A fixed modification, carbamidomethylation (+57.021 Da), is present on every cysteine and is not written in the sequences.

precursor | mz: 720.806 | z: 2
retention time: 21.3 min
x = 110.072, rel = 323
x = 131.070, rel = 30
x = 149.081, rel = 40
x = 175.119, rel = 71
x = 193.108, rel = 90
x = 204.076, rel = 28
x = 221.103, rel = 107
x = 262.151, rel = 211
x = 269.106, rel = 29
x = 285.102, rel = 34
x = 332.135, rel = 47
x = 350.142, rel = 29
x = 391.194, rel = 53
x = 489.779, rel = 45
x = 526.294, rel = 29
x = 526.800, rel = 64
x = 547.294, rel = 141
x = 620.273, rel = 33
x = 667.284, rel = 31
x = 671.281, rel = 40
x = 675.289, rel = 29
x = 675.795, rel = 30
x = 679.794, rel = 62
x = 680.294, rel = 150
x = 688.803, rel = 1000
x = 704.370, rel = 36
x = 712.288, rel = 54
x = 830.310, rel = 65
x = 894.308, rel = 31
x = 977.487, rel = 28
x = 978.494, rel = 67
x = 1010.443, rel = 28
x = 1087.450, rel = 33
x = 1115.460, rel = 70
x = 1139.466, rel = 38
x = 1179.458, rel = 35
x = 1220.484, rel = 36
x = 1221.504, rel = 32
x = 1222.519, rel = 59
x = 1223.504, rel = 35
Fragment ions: 688.803 = p-CH4SO²⁺; 110.072 = imm H; 262.151 = y2; 547.294 = y4; 221.103 = b2-CH4SO; 175.119 = y1; 1115.460 = b9-CH4SO; 830.310 = b7-CH4SO; 712.288 = p-NH3²⁺; 391.194 = y3; 1179.458 = b9; 285.102 = b2; 894.308 = b7; 350.142 = b3-CH4SO; 1010.443 = y8-NH3
Ranking: {"HM[Oxidation]EMYADRESR": 0.95, "HMEM[Oxidation]YADRESR": 0.05}
Elemental formula: C57H89N19O21S2
Calculated monoisotopic mass: 1439.5922 Da
Explained intensity: 66%
Bond coverage: 5 of 10
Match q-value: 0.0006
Protein: Acetyl-CoA carboxylase 1 (ACACA, Q13085)
Residues: 2104-2114
Taxon: Homo sapiens

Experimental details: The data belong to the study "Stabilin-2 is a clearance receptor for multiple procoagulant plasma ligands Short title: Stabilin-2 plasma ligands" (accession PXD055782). This sample is of Homo sapiens origin. Conditions of this sample: material: cultured cells incubated with human plasma; treatment: human plasma and biotin (TurboID proximity labeling); extract: streptavidin pull-down of biotinylated proteins. Proteolysis was carried out with trypsin. MS instrument: Q Exactive | fragmentation: HCD.